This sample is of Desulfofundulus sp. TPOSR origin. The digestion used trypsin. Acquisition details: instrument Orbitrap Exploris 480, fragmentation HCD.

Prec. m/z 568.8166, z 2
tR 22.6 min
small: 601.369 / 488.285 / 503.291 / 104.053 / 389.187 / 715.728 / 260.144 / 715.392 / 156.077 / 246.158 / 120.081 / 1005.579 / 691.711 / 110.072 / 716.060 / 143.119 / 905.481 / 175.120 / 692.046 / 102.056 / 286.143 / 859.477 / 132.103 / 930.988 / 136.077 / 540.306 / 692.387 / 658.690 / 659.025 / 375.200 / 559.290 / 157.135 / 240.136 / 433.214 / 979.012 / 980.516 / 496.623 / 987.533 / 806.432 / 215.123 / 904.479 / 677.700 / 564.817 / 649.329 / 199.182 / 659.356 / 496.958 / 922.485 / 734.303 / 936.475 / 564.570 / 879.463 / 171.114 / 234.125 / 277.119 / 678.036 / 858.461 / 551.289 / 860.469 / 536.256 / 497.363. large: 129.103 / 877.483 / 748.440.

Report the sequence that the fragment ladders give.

The neutral mass calculated from the precursor m/z 568.8166 and charge 2+ is 1135.619 Da.

Reading the y ions from the C-terminus, with water plus a proton (19.018) as the start:
y1 175.120: +156.102 = R
y2 246.158: +71.038 = A
y3 375.200: +129.042 = E
y4 488.285: +113.085 = L/I
y5 601.369: +113.084 = L/I
y6 748.440: +147.071 = F
y7 877.483: +129.043 = E
y8 1005.579: +128.096 = K
End of the y ladder to MH+: 131.05 = M

b series (read from the N-terminus; start 1.007, a proton):
b2 260.144: +259.137 = a gap that could be K + M
b3 389.187: +129.043 = E
b4 536.256: +147.069 = F

With a calculated mass of 1135.606 Da, MKEFILEAR is the matched peptide. The masses do not tell L from I, so that choice is not read from the ladders.

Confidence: high, 90%
Annotated peaks: imm E = 102.056, imm M = 104.053, imm F = 120.081, y1 = 175.120, y2 = 246.158, b2 = 260.144, int EF = 277.119, y3 = 375.200, b3 = 389.187, y4 = 488.285, y8 2+ = 503.291, b4 = 536.256, y5 = 601.369, y6 = 748.440, y7-H2O = 859.477, y7 = 877.483, y8 = 1005.579